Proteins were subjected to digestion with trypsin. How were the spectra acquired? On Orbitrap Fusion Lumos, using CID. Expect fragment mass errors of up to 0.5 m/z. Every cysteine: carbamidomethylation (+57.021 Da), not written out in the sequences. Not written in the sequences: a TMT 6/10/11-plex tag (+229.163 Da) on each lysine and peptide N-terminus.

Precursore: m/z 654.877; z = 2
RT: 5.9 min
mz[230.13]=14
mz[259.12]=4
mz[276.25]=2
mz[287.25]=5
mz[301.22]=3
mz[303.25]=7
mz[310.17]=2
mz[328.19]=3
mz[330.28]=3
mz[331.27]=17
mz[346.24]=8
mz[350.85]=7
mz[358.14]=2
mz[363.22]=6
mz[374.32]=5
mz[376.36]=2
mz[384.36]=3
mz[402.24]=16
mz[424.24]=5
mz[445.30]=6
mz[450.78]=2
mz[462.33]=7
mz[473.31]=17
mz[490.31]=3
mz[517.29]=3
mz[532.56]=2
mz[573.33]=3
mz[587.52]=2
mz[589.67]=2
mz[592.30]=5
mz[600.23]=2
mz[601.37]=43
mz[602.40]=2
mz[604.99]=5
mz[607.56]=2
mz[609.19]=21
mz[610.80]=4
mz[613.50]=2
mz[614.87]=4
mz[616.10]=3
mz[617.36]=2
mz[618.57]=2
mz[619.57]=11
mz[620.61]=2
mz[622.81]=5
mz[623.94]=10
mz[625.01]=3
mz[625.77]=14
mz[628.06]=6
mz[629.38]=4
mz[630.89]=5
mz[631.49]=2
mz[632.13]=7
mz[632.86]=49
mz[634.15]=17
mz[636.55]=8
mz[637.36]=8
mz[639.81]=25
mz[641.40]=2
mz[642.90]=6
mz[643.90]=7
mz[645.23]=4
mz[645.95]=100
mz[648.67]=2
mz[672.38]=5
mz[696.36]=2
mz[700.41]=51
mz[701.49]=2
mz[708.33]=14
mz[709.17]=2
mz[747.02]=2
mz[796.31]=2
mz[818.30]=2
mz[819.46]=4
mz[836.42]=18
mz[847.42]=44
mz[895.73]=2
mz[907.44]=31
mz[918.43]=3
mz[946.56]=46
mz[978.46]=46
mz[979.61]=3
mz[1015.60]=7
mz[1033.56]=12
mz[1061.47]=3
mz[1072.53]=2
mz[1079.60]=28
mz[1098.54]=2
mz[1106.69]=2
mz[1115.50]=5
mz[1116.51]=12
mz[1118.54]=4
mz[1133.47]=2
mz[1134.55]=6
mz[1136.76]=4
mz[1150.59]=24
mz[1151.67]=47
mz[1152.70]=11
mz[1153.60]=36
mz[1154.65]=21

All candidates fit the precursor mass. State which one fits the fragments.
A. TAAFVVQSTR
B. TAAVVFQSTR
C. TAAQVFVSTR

C, that is, TAAQVFVSTR.

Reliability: very strong, 99%
Labelled peaks: 645.95 is precursor-H2O++; 700.41 is b(5); 978.46 is y(9); 946.56 is b(7); 847.42 is b(6); 601.37 is b(4); 907.44 is y(8); 609.19 is y(5); 836.42 is y(7); 331.27 is b(1); 473.31 is b(3); 402.24 is b(2); 708.33 is y(6); 1116.51 is b(9)-H2O; 1033.56 is b(8); 462.33 is y(4); 303.25 is a(1); 1015.60 is b(8)-H2O; 1134.55 is b(9); 363.22 is y(3); 592.30 is y(5)-NH3; 672.38 is a(5); 374.32 is a(2); 259.12 is y(2)-NH3; 573.33 is a(4); 979.61 is y(9) 13C; 709.17 is y(6) 13C; 602.40 is b(4) 13C; 701.49 is b(5) 13C